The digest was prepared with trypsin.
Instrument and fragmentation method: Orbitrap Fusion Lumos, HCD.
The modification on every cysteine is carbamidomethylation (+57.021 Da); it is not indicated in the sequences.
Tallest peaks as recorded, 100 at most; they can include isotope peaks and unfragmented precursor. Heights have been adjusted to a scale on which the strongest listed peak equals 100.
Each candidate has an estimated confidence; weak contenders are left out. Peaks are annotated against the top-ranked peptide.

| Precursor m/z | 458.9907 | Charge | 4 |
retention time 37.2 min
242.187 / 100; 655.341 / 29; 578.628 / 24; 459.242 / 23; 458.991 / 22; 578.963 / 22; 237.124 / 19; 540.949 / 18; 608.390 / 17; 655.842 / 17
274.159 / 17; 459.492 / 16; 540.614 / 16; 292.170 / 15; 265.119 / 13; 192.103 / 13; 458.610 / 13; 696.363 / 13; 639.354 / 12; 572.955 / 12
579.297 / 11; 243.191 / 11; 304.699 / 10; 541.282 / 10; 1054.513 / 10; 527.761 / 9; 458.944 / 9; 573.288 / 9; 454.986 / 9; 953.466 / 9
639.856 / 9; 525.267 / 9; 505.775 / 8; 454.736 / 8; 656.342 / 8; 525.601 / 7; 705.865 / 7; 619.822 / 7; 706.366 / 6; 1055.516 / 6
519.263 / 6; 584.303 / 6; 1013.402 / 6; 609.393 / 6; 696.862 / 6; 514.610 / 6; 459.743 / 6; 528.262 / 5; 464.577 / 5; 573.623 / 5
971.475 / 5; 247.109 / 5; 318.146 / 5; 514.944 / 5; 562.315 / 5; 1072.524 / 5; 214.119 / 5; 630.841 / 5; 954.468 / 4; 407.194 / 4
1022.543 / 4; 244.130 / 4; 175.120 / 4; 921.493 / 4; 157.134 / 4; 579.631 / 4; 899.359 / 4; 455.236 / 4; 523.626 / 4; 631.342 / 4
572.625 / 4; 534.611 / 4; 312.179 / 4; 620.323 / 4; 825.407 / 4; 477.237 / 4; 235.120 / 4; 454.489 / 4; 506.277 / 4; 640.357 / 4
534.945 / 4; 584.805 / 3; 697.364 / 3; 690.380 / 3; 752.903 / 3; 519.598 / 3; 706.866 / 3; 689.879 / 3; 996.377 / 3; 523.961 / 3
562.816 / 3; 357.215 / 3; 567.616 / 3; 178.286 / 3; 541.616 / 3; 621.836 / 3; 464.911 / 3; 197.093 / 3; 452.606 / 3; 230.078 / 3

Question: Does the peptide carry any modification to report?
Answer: No, none to report.

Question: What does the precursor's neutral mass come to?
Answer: That works out to 1831.934 Da: (m/z − 1.00728) × 4.

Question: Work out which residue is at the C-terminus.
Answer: Lysine, i.e. K.

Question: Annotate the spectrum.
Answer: 608.39 = y5, 304.70 = y5^2+, 562.32 = y10^2+, 630.84 = y11^2+ +H, 696.36 = y12^2+ +M, 464.58 = y12^3+, 752.90 = y13^2+ +I, 540.61 = y14^3+ +D, 578.63 = y15^3+ +N, 214.12 = b2 +VN, 621.84 = y11-H2O^2+, 197.09 = b2-NH3, 454.49 = precursor-H2O^4+, 454.74 = precursor-NH3^4+, 458.99 = precursor^4+, 454.99 = precursor-NH3^4+ M+1, 455.24 = precursor-NH3^4+ M+2, 459.24 = precursor^4+ M+1, 459.49 = precursor^4+ M+2, 459.74 = precursor^4+ M+3, 464.91 = y12^3+ M+1, 540.95 = y14^3+ M+1, 541.28 = y14^3+ M+2, 541.62 = y14^3+ M+3, 562.82 = y10^2+ M+1, 578.96 = y15^3+ M+1, 579.30 = y15^3+ M+2, 579.63 = y15^3+ M+3, 609.39 = y5 M+1, 631.34 = y11^2+ M+1, 696.86 = y12^2+ M+1, 697.36 = y12^2+ M+2

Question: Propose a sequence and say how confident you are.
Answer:
1. VNDIMHTGDEIPHVKK, 0.99

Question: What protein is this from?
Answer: Arabinose 5-phosphate isomerase KdsD (kdsD, Q8X9J0), residues 206 to 221.

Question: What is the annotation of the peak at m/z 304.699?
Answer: m/z 304.699 is labelled y5^2+, which refers to the last 5 residues (PHVKK), charge 2+.